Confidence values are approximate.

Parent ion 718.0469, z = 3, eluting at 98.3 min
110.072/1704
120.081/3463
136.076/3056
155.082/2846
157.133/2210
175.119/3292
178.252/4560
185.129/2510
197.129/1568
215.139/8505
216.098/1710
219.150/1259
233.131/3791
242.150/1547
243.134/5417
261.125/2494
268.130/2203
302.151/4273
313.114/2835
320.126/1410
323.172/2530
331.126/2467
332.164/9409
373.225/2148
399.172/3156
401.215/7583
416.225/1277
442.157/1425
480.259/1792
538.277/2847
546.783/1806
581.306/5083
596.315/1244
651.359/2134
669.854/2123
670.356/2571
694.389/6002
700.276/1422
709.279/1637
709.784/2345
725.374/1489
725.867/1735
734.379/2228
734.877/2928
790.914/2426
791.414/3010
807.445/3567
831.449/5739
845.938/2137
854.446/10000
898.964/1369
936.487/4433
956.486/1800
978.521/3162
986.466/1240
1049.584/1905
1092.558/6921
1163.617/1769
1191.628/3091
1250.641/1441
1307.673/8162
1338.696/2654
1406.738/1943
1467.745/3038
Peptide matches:
1) ALM[Oxidation]IPGFVGSNIEGVLHPER (prob. 0.99)
Mods: oxidation on M3
Formula: C96H154N26O28S
Monoisotopic mass: 2151.1147 Da
Matched intensity: 39%
Backbone bonds with an ion: 14 of 19
Precursor neutral mass: 2151.119 Da
Interpreted peaks: 175.12 [y1], 401.22 [y3], 538.28 [y4], 651.36 [y5], 807.45 [y7], 936.49 [y8], 1049.58 [y9], 1163.62 [y10], 1250.64 [y11], 1307.67 [y12], 1406.74 [y13], 854.45 [y16 2+], 185.13 [b2], 332.16 [b3], 261.13 [y4-NH3 2+], 845.94 [y16-NH3 2+], 157.13 [a2], 302.15 [internal-PGF], 110.07 [imm(H)], 120.08 [imm(F)]
Further peaks fit a co-eluting peptide: LEDSQIEFVNFHLTTFGR (3+), giving 243.13 [b2], 480.26 [y4], 581.31 [y5], 694.39 [y6], 831.45 [y7], 978.52 [y8], 1092.56 [y9], 1191.63 [y10], 1338.70 [y11], 1467.75 [y12]

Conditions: Source organism: Moorella thermoacetica ATCC 39073. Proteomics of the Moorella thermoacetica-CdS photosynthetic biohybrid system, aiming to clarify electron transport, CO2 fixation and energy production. The digest was prepared with trypsin. Fragmentation was carried out by HCD, with Orbitrap Fusion Lumos as the instrument.